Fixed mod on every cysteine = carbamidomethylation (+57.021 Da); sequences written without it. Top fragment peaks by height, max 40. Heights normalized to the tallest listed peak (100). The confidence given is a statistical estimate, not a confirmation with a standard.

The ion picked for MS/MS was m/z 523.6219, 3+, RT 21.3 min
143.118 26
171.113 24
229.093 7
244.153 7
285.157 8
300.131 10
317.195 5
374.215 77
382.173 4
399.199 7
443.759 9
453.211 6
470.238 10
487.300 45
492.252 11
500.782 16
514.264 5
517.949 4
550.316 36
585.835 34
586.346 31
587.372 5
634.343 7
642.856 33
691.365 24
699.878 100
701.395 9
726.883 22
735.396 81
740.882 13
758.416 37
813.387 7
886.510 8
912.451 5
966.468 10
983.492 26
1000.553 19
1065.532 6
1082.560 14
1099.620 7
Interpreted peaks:
| m/z | ion |
|---|---|
| 317.195 | y3 |
| 374.215 | y4 |
| 487.300 | y5 |
| 244.153 | y5 2+ |
| 701.395 | y7 |
| 758.416 | y8 |
| 886.510 | y9 |
| 443.759 | y9 2+ |
| 1000.553 | y10 |
| 500.782 | y10 2+ |
| 1099.620 | y11 |
| 550.316 | y11 2+ |
| 585.835 | y12 2+ |
| 642.856 | y13 2+ |
| 699.878 | y14 2+ |
| 735.396 | y15 2+ |
| 171.113 | b2 |
| 285.157 | b3 |
| 399.199 | b4 |
| 470.238 | b5 |
| 983.492 | b10 |
| 492.252 | b10 2+ |
| 1082.560 | b11 |
| 634.343 | y13-NH3 2+ |
| 691.365 | y14-NH3 2+ |
| 726.883 | y15-NH3 2+ |
| 382.173 | b4-NH3 |
| 453.211 | b5-NH3 |
| 966.468 | b10-NH3 |
| 1065.532 | b11-NH3 |
| 143.118 | a2 |
| 517.949 | prec-NH3 3+ |
| 229.093 | internal-NN |
| 300.131 | internal-ANN |
Top hit: VANNAVNKGDVLGAAR (confidence 0.99)
Calculated monoisotopic mass: 1567.8431 Da | Precursor error: +0.5 ppm | Share of listed intensity explained: 92% | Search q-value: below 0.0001 | Neutral mass: 1567.844 Da

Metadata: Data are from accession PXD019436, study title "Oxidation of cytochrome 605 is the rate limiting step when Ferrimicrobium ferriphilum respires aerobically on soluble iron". Source organism: Ferrimicrobium acidiphilum DSM 19497. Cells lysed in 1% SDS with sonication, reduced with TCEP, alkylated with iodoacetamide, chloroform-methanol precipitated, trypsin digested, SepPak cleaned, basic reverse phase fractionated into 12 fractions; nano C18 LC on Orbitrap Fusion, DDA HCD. Experimental condition: run type: fraction series; strain: DSM 19497; material: cells; fraction: basic reverse phase fraction 07. Protease for the digest: trypsin. MS instrument: Orbitrap Fusion | fragmentation: HCD.